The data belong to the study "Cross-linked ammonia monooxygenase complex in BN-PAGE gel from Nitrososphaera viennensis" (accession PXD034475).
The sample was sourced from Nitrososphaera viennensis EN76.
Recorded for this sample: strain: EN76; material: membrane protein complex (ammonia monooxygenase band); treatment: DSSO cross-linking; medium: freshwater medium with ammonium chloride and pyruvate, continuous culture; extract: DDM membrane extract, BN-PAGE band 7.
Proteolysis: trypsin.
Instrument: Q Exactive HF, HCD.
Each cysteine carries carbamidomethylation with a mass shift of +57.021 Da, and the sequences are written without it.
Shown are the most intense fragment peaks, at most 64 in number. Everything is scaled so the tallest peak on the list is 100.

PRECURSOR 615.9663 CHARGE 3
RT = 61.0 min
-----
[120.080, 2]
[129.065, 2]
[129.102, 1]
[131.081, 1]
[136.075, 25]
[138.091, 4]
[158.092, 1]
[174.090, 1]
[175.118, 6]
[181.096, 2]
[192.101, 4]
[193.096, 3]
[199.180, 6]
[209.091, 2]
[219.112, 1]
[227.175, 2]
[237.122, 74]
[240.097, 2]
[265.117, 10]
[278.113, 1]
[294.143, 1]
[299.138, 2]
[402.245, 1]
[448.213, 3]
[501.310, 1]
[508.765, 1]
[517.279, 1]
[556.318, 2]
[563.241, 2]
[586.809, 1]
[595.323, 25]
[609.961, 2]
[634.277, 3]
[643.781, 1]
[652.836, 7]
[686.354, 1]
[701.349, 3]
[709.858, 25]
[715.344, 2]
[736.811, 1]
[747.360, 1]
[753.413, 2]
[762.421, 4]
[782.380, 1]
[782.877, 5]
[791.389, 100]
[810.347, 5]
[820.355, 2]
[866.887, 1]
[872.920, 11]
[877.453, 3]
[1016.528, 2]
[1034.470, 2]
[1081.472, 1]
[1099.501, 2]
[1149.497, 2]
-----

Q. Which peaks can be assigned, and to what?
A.
y1: 175.12
y3: 402.25
y4: 501.31
y6: 762.42
y7: 877.45
y8 2+: 517.28
y10 2+: 595.32
y11 2+: 652.84
y12 2+: 709.86
y13 2+: 791.39
y14 2+: 872.92
b2: 265.12
y1-NH3: 158.09
y8-NH3: 1016.53
y8-NH3 2+: 508.77
y10-NH3 2+: 586.81
y12-NH3 2+: 701.35
y13-H2O 2+: 782.38
y13-NH3 2+: 782.88
a2: 237.12
p-H2O 3+: 609.96
YN internal: 278.11
immonium F: 120.08
immonium Y: 136.08

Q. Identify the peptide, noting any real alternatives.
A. TYYNDGVRDFNVNLR
Confidence: 99%

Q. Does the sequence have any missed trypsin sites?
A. Cleavage was missed after R8, for a total of 1.

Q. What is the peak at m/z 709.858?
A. m/z 709.858: y12 2+, the last 12 residues (NDGVRDFNVNLR), charge 2+.

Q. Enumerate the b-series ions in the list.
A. b2.